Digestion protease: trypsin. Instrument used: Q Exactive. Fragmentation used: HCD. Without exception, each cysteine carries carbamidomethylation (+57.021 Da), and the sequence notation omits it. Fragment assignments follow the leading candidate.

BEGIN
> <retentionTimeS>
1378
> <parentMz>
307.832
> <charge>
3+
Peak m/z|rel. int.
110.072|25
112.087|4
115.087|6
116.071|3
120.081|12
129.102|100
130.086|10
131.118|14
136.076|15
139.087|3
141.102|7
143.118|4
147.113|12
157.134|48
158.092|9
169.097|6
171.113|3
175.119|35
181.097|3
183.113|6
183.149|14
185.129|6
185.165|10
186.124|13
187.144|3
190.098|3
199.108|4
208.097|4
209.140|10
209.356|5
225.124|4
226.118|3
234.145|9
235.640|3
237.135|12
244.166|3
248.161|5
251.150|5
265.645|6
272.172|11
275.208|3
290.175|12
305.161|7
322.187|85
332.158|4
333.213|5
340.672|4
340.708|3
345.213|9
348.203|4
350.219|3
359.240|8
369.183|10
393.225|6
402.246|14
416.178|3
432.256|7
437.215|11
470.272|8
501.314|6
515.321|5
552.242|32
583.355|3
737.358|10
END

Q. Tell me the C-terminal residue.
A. The residue is arginine (R).

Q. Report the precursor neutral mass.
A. 920.474 Da, found by subtracting 1.00728 from the m/z and multiplying the difference by 3.

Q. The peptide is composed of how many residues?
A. The peptide has 8 residues.

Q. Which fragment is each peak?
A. 175.119 is y1, 322.187 is y2, 437.215 is y3, 552.242 is y4, 340.672 is y5++, 737.358 is y6, 369.183 is y6++, 185.129 is b2, 158.092 is y1-NH3, 305.161 is y2-NH3, 332.158 is y5-NH3++, 157.134 is a2, 416.178 is internal GKDD, 112.087 is imm(R-NH3), 120.081 is imm(F)

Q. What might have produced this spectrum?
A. ALGKDDFR (confidence 99%)

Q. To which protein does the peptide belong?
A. dihydropyrimidinase (BOX15_Mlig032114g5, A0A267DVC6), residues 348 to 355; number of other genes with the same peptide: 5.